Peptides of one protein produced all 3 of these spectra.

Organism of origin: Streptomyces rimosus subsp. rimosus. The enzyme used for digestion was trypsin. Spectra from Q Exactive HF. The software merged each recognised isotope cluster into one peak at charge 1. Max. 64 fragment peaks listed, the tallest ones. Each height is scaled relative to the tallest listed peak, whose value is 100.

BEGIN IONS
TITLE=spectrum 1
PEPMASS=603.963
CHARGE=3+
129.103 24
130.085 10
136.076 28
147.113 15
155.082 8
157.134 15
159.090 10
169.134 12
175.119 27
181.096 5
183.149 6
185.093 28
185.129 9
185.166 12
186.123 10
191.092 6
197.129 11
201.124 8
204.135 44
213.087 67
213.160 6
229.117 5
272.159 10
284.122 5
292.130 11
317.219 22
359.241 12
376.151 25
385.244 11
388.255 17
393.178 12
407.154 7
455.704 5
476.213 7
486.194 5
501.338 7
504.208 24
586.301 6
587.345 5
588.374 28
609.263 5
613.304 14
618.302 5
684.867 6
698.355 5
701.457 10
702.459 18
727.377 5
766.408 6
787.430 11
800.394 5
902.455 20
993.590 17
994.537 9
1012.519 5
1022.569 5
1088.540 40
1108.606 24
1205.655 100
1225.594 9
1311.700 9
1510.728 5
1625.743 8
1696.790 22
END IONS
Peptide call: IADDGLHWDAELDLAR, probability 0.99
Identified fragments: a2 157.13; Imm-W 159.09; y1 175.12; b2 185.13; a3 272.16; y3 359.24; y5 587.35; y10^2 613.30; y12^2 698.36; y7 787.43; y8 902.46; y9 1088.54; y10 1225.59; y13 1510.73; y14 1625.74; y15 1696.79

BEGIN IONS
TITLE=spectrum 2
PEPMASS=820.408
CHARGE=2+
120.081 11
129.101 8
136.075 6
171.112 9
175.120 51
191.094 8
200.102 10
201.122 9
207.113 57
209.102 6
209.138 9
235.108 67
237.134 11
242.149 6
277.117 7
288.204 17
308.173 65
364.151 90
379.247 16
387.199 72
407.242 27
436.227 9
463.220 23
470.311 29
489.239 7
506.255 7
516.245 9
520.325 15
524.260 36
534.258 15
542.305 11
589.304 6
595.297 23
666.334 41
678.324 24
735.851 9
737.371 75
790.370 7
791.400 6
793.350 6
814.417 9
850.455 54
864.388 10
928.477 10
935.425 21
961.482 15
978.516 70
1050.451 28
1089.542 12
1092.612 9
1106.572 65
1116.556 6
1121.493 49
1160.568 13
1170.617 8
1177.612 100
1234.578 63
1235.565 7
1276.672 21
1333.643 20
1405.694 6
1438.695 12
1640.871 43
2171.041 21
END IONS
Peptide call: SFEVAQQLAAAHPDR, probability 0.90
Identified fragments: Imm-F 120.08; internal-VA 171.11; y1 175.12; internal-AQ 200.10; a2 207.11; internal-AH 209.10; b2 235.11; internal-QL 242.15; internal-FE 277.12; b3 364.15; y3 387.20; b4 463.22; b5-18 516.25; y4 524.26; b5 534.26; y11^2 589.30; y5 595.30; y6 666.33; y7 737.37; b7 790.37; y8 850.46; y9-17 961.48; y9 978.52; y10-17 1089.54; y10 1106.57; y11 1177.61; y12 1276.67

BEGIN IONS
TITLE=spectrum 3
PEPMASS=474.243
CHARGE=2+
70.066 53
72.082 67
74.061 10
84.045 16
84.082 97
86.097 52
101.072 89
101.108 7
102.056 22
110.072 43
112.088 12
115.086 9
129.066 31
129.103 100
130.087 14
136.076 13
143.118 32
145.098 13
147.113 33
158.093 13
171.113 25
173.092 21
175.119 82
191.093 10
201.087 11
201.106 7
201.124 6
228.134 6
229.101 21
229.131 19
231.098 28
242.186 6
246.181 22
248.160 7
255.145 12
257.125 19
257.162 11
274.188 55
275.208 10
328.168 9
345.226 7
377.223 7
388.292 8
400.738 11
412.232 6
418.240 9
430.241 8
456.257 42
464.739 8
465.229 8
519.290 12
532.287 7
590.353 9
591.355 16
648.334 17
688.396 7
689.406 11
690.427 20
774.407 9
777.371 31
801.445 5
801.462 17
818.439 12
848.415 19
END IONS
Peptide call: VAEETSGVR, probability 0.99
Identified fragments: Imm-V 72.08; Imm-T 74.06; Imm-E-18 84.05; Imm-E 102.06; Imm-R-17 112.09; a2 143.12; y1-17 158.09; b2 171.11; y1 175.12; y2-17 257.16; y2 274.19; y4 418.24; y5 519.29; y6 648.33; y7 777.37; y8 848.42

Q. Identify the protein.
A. CDP-glycerol:poly(Glycerophosphate) glycerophosphotransferase (tagF1, A0ABY3Z5T2).

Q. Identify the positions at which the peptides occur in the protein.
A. SFEVAQQLAAAHPDR (47-61), IADDGLHWDAELDLAR (442-457), VAEETSGVR (753-761).

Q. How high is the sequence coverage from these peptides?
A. The peptides cover 40 of the 988 residues, i.e. 4%.